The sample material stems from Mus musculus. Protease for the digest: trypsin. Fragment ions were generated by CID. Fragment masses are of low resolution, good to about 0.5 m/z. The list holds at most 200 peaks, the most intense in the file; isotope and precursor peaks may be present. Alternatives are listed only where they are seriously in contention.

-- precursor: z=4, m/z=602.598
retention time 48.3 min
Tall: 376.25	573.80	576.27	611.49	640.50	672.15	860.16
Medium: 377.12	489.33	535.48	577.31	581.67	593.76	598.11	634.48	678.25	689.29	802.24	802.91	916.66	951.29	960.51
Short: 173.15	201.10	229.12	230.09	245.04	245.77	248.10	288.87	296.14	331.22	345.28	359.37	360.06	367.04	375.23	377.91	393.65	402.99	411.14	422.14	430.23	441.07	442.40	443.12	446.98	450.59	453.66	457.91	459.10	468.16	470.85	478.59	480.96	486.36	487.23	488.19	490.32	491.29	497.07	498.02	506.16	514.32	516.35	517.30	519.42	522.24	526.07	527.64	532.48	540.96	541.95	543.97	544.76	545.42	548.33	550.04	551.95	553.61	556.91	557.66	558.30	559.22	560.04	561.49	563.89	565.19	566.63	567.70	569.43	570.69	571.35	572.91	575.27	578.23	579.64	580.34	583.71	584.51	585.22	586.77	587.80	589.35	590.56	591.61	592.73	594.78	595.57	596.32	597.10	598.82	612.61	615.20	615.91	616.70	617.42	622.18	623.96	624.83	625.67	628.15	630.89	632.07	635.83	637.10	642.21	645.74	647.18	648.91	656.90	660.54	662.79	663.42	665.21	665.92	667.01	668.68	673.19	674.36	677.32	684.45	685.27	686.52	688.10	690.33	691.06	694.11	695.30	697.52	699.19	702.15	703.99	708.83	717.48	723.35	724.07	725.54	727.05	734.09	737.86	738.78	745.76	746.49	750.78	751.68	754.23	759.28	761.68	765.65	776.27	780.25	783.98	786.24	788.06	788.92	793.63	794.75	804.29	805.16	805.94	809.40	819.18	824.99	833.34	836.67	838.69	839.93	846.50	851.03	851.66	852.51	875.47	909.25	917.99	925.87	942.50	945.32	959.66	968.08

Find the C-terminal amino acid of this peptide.
Lysine, K.

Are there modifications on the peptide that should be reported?
Yes (a TMT 6/10/11-plex tag on the N-terminus and a TMT 6/10/11-plex tag on K18).

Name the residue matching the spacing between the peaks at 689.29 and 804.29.
Peak-to-peak difference 115.00; matches aspartate (D), residue mass 115.03.

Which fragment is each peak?
573.80 -> b14^3+ | 640.50 -> b16^3+ | 611.49 -> b15^3+ | 376.25 -> y1 | 576.27 -> y3 | 860.16 -> b14^2+ | 489.33 -> y2 | 634.48 -> b16-18^3+ | 678.25 -> b17^3+ | 598.11 -> prec-18^4+ | 916.66 -> b15^2+ | 960.51 -> b16^2+ | 535.48 -> b13^3+ | 689.29 -> y4 | 577.31 -> y3 iso1 | 377.12 -> y1 iso1 | 490.32 -> y2 iso1 | 717.48 -> b11^2+ | 690.33 -> y4 iso1 | 558.30 -> y3-18 | 804.29 -> y5 | 805.16 -> y5 iso1

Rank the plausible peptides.
- (+229.16)-SRPSSRPSSVYGLDLSIK(+229.16) [99%]

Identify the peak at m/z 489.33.
The m/z 489.33 peak is y2, meaning the last 2 residues (IK), charge 1+.

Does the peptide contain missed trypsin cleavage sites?
No missed sites.

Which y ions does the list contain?
y1, y2, y3, y4 and y5.